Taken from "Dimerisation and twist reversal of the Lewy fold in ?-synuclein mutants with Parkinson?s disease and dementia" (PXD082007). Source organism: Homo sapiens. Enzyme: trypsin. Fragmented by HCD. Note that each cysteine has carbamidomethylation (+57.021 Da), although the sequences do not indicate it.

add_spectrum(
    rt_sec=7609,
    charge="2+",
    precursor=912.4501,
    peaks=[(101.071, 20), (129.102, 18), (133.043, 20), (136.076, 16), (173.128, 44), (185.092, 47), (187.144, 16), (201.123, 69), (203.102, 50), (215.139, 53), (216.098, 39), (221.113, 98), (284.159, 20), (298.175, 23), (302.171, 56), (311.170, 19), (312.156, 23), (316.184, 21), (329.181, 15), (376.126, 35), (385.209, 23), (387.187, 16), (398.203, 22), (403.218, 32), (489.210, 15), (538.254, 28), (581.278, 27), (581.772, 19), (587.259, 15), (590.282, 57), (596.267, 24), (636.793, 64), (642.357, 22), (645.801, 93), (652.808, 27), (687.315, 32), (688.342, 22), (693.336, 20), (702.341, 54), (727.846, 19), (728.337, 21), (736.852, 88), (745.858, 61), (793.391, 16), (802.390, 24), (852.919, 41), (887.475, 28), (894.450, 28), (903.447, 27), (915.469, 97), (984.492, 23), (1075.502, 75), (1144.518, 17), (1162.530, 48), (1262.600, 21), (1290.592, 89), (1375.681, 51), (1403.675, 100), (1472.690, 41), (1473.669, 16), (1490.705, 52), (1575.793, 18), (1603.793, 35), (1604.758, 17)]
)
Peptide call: VTEGVRCICSQLSLTT [99%]
Modifications: only the fixed ones
Molecular formula: C74H130N22O27S2
Theoretical neutral mass: 1822.8917 Da
Matched intensity: 80%
Backbone bonds with an ion: 12 of 15
Species: Homo sapiens
Residues the ladder does not order: V1-T2, E3-G4, V5-R6
Ions assigned:
  101.07 imm. Q
  133.04 imm. C(cam)
  173.13 a2
  187.14 internal-LT-CO
  201.12 b2
  203.10 y2-H2O
  215.14 internal-LT
  216.10 internal-SQ
  221.11 y2
  302.17 a3
  311.17 internal-SQL-H2O
  312.16 b3-H2O
  316.18 y3-H2O
  329.18 internal-SQL
  376.13 internal-CSQ
  387.19 b4
  403.22 y4-H2O
  489.21 internal-ICSQ
  538.25 b9++
  581.77 b10++
  636.79 b11-H2O++
  642.36 b6
  645.80 b11++
  693.34 b12-H2O++
  702.34 b12++
  736.85 b13-H2O++
  745.86 b13++
  793.39 b14-H2O++
  802.39 b7
  852.92 b15++
  887.48 a8
  903.45 parent-H2O++
  915.47 b8
  1075.50 b9
  1144.52 b10-H2O
  1162.53 b10
  1262.60 a11
  1290.59 b11
  1375.68 a12
  1403.68 b12
  1472.69 b13-H2O
  1473.67 b13-NH3
  1490.71 b13
  1575.79 a14
  1603.79 b14